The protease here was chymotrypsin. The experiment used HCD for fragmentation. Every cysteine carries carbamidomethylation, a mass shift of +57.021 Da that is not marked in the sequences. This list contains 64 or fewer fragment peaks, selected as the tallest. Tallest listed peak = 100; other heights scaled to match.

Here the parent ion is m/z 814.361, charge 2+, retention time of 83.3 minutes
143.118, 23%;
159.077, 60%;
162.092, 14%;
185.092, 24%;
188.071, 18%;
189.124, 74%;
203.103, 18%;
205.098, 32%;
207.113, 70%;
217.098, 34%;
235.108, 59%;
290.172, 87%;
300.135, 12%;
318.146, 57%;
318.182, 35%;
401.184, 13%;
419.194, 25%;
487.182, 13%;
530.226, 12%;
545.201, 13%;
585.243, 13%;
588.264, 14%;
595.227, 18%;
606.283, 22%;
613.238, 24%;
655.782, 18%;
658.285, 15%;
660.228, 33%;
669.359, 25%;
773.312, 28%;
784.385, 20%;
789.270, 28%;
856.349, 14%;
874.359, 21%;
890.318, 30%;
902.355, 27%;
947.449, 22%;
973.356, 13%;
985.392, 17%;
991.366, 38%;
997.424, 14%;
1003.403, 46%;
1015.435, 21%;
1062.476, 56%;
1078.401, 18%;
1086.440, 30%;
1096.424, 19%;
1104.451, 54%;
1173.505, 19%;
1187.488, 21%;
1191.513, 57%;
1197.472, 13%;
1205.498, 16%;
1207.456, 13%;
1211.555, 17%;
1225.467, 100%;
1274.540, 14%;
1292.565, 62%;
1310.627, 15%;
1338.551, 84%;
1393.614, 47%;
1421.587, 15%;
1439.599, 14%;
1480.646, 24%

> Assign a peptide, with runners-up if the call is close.
FSTTEDYDHEITGL, 99%

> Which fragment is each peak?
159.077 (int TG), 185.092 (int TT-H2O), 189.124 (y2+), 203.103 (int TT), 207.113 (a2+), 217.098 (b2-H2O+), 235.108 (b2+), 290.172 (y3+), 318.146 (b3-H2O+), 419.194 (b4-H2O+), 545.201 (int YDHE), 613.238 (b10++), 669.359 (y6+), 784.385 (y7+), 947.449 (y8+), 1062.476 (y9+), 1096.424 (b9+), 1173.505 (y10-H2O+), 1191.513 (y10+), 1197.472 (a10+), 1207.456 (b10-H2O+), 1225.467 (b10+), 1292.565 (y11+), 1338.551 (b11+), 1393.614 (y12+), 1421.587 (b12-H2O+), 1439.599 (b12+), 1480.646 (y13+)

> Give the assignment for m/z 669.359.
Ion: y6+. m/z: 669.359. Corresponds to the last 6 residues (HEITGL), charge 1+.